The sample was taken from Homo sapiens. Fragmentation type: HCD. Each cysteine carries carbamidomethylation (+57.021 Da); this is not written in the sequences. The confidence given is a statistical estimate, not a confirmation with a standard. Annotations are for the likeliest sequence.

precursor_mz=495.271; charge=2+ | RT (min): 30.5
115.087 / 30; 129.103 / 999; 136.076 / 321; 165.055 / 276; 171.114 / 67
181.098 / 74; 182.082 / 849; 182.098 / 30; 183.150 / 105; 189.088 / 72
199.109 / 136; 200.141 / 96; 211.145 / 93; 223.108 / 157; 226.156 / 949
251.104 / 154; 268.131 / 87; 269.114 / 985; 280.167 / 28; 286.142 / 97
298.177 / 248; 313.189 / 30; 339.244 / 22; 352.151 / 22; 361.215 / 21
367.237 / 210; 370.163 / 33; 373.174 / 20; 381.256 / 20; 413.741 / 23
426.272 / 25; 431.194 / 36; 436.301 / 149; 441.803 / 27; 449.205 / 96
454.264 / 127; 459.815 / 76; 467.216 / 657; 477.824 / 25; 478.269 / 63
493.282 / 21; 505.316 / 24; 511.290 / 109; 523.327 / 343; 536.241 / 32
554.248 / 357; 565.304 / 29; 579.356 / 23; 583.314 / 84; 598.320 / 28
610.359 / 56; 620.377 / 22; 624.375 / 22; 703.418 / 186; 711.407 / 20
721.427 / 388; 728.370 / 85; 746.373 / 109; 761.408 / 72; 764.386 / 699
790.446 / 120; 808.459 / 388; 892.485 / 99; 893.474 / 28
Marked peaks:
- y1+, 182.082
- y2+, 269.114
- y3+, 370.163
- y4+, 467.216
- y5+, 554.248
- y7+, 764.386
- y8+, 892.485
- b2+, 226.156
- b5+, 523.327
- b6+, 620.377
- b7+, 721.427
- b7++, 361.215
- b8+, 808.459
- y2-H2O+, 251.104
- y3-H2O+, 352.151
- y4-H2O+, 449.205
- y5-H2O+, 536.241
- y7-H2O+, 746.373
- b5-H2O+, 505.316
- b7-H2O+, 703.418
- b8-H2O+, 790.446
- PT-CO internal, 171.114
- PT-H2O internal, 181.098
- PL-CO internal, 183.150
- TS internal, 189.088
- PT internal, 199.109
- PL internal, 211.145
- SPT-H2O internal, 268.131
- PLS-H2O internal, 280.167
- SPT internal, 286.142
- PLS internal, 298.177
- SPTS internal, 373.174
- KPLS internal, 426.272
- PLSPTS internal, 583.314
- Imm-Y, 136.076
Best candidate: PKPLSPTSY (secure)
Theoretical neutral mass: 988.5229 Da; Share of listed intensity explained: 73%; Backbone bonds with an ion: 7 of 8; Protein match: Nuclear factor of activated T-cells, cytoplasmic 1 (NFATC1, O95644); Protein positions: 399-407